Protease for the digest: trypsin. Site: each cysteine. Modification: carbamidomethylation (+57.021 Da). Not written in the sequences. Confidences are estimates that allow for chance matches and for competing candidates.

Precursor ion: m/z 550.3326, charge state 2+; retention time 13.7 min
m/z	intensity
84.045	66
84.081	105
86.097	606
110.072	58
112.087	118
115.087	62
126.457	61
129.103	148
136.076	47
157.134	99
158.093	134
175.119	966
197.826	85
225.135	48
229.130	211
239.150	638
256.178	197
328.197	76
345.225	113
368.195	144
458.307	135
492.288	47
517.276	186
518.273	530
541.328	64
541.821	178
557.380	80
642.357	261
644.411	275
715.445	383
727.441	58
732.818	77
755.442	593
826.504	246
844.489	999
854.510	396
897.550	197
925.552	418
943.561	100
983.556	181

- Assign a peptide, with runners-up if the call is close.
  {"VREASVIVAR": "99%"}

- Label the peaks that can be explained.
  y_1 +R = 175.119, y_3 +VA = 345.225, y_4 +I = 458.307, y_5 +V = 557.380, y_6 +S = 644.411, y_7 +A = 715.445, y_8 +E = 844.489, b_2 +VR = 256.178, b_6 = 642.357, b_7 +I = 755.442, b_8 +V = 854.510, b_9 +A = 925.552, y_1-NH3 = 158.093, y_2-NH3 = 229.130, y_3-NH3 = 328.197, y_9-NH3 = 983.556, y_9-NH3++ = 492.288, b_2-NH3 = 239.150, b_3-NH3 = 368.195, a_9 = 897.550, p-H2O++ = 541.328, p-NH3++ = 541.821, imm(E-H2O) = 84.045, imm(L/I) = 86.097, imm(R-NH3) = 112.087

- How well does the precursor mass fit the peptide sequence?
  The computed m/z is 550.3327; the error is therefore -0.3 ppm.